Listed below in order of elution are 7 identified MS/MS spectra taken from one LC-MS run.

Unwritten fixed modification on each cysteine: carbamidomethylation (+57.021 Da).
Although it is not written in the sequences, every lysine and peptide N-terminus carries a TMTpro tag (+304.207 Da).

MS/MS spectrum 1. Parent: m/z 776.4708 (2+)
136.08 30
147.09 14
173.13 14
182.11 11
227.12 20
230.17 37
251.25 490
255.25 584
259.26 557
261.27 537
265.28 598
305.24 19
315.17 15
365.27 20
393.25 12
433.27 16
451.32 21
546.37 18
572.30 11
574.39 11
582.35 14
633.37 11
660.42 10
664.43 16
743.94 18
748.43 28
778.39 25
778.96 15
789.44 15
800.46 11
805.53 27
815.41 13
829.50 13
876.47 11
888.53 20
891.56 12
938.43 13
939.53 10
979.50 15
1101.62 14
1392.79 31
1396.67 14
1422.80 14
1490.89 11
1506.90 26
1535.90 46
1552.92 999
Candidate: QVEQVVNK
Posterior probability: 0.90
Chemical formula: C56[13C]14H120N14[15N]4O20
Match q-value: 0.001
Protein match: Conserved oligomeric Golgi complex subunit 4 (Cog4, G3HAF3)
Interpreted peaks: 451.32: y1 | 664.43: y3 | 891.56: y5 | 433.27: b1 | 789.44: b4 | 1101.62: b7

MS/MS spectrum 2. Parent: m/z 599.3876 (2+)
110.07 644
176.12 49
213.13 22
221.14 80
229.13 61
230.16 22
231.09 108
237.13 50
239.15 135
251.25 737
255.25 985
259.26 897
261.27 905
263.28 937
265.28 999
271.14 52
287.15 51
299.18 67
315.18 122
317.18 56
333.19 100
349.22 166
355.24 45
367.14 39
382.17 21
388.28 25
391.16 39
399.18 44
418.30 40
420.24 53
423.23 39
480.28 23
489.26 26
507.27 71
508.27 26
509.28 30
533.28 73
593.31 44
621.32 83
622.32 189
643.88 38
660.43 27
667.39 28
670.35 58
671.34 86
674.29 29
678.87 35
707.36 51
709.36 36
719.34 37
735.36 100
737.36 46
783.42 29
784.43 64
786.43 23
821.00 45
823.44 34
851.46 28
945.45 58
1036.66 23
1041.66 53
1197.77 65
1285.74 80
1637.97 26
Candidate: ILELLHR
Posterior probability: 0.85
Chemical formula: C49[13C]7H97N13[15N]2O13
Interpreted peaks: 667.39: y5 | 418.30: b1 | 660.43: b3 | 1197.77: prec | 110.07: imm H

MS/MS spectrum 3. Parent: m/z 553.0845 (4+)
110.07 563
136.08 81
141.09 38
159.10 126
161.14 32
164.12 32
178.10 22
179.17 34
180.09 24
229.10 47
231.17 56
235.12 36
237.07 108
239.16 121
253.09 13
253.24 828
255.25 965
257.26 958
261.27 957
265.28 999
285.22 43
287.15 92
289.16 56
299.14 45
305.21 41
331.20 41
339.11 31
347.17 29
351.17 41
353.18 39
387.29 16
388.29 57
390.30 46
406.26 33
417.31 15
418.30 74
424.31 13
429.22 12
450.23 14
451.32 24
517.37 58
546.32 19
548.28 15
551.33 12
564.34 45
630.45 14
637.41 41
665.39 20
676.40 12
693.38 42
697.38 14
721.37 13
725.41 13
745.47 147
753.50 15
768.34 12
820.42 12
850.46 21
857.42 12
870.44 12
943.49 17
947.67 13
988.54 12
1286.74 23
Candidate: IVLDHEKEWK
Posterior probability: 0.90
Chemical formula: C84[13C]21H168N18[15N]6O26
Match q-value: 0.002
Interpreted peaks: 451.32: y1 | 637.41: y2 | 418.30: b1 | 517.37: b2 | 630.45: b3 | 745.47: b4 | 390.30: a1 | 110.07: imm H | 305.21: tag ion

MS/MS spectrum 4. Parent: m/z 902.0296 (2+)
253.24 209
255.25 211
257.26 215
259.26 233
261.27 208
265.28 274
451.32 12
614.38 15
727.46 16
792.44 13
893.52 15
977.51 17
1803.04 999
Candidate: IQESSQVLYK
Posterior probability: 0.90
Chemical formula: C69[13C]14H137N15[15N]4O24
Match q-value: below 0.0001
Protein match: tRNA (32-2'-O)-methyltransferase regulator THADA (Thada, A0A9J7G4P3)
Interpreted peaks: 451.32: y1 | 614.38: y2 | 727.46: y3 | 977.51: b6 | 893.52: prec-17^2+ | 1803.04: prec

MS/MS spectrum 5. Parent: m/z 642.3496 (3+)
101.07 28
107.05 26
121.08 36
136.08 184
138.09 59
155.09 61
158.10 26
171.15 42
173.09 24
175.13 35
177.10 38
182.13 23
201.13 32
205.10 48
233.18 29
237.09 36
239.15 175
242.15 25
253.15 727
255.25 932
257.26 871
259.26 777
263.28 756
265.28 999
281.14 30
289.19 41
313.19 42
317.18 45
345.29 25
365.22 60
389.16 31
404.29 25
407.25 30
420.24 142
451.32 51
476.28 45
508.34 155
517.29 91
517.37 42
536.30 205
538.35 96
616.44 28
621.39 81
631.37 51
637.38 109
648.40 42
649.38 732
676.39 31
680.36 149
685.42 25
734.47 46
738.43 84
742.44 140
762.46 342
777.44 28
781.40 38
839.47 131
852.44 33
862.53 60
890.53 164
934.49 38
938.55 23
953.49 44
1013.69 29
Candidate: DPYTATMVGFSK
Posterior probability: 0.90
Chemical formula: C75[13C]14H139N15[15N]4O25S
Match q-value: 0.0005
Protein match: TBC1 domain family member 15 (Tbc1d15, A0A8C2MJC3)
Interpreted peaks: 451.32: y1 | 538.35: y2 | 685.42: y3 | 742.44: y4 | 420.24: b1 | 517.29: b2 | 680.36: b3 | 781.40: b4 | 852.44: b5 | 953.49: b6 | 136.08: imm Y

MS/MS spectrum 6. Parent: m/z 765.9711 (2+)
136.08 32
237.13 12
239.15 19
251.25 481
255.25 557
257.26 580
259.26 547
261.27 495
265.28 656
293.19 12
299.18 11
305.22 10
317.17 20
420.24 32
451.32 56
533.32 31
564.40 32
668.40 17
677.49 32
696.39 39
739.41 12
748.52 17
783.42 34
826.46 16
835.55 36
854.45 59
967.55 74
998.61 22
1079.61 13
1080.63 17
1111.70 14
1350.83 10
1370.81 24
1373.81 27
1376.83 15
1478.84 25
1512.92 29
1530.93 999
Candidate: DLYSALIK
Posterior probability: 0.90
Chemical formula: C59[13C]14H121N11[15N]4O19
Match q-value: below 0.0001
Protein match: CAAX prenyl protease (Zmpste24, G3HCM4)
Interpreted peaks: 451.32: y1 | 564.40: y2 | 677.49: y3 | 748.52: y4 | 835.55: y5 | 998.61: y6 | 1111.70: y7 | 420.24: b1 | 533.32: b2 | 696.39: b3 | 783.42: b4 | 854.45: b5 | 967.55: b6 | 1080.63: b7 | 668.40: a3 | 826.46: a5 | 1530.93: prec | 136.08: imm Y

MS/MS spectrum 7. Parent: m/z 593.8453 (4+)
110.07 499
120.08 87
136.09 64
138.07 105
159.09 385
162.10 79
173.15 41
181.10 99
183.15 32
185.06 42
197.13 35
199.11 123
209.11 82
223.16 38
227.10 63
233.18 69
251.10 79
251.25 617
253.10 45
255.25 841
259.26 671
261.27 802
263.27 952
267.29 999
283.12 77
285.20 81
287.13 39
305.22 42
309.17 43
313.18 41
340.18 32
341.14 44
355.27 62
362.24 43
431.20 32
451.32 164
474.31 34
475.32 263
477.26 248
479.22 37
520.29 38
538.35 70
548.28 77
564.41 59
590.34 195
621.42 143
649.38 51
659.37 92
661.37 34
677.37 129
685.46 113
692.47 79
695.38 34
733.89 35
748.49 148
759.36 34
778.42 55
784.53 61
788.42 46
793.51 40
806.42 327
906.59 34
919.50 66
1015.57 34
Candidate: GDLSELPELHALTAGLK
Posterior probability: 0.99
Chemical formula: C94[13C]14H180N22[15N]4O32
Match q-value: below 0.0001
Interpreted peaks: 451.32: y1 | 564.41: y2 | 621.42: y3 | 692.47: y4 | 793.51: y5 | 906.59: y6 | 362.24: b1 | 477.26: b2 | 590.34: b3 | 677.37: b4 | 806.42: b5 | 919.50: b6 | 733.89: b11^2+ | 659.37: b4-18 | 788.42: b5-18 | 649.38: a4 | 778.42: a5 | 340.18: ELP internal | 661.37: PELHAL internal | 110.07: imm H

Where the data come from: Sampled organism(s): Cricetulus griseus. Protease used: trypsin. Data were collected on timsTOF Pro.